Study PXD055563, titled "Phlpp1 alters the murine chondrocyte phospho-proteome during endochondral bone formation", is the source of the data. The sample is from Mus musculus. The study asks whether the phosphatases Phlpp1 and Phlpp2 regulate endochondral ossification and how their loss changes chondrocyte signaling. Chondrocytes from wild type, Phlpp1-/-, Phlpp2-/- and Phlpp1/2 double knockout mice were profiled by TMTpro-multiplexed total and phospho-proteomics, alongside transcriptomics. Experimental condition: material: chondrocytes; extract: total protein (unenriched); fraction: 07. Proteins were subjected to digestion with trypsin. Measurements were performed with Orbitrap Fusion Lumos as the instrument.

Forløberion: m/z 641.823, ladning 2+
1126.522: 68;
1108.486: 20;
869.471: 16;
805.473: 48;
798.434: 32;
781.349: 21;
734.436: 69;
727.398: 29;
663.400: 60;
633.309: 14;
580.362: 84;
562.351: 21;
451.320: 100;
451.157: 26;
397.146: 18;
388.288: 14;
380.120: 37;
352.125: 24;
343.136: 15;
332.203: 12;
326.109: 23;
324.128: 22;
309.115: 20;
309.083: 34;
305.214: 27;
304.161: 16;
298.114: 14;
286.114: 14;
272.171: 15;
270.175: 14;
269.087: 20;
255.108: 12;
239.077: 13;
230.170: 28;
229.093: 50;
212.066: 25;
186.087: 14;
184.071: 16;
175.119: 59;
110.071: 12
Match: NNGGAAAM[+15.9949]EK[+304.2071]
Confidence in the match: secure
Modifications: oxidation on M8 and a TMTpro tag on K10; Elemental formula: C45[13C]7H88N14[15N]2O19S; Calculated mass: 1281.6308 Da; Intensity explained: 58%; Bond coverage: 8 of 9; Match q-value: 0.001; Protein match: Phosphoserine aminotransferase (Psat1, Q99K85); Precursor neutral mass: 1281.631 Da; Order taken from the database: none
Matched peaks: 451.320: y1, 580.362: y2, 727.398: y3, 798.434: y4, 869.471: y5, 229.093: b2, 286.114: b3, 343.136: b4, 562.351: y2-H2O, 663.400: y3-CH4SO, 734.436: y4-CH4SO, 805.473: y5-CH4SO, 212.066: b2-NH3, 269.087: b3-NH3, 326.109: b4-NH3, 397.146: b5-NH3, 633.309: parent-NH3++, 186.087: int GGA, 305.214: intact tag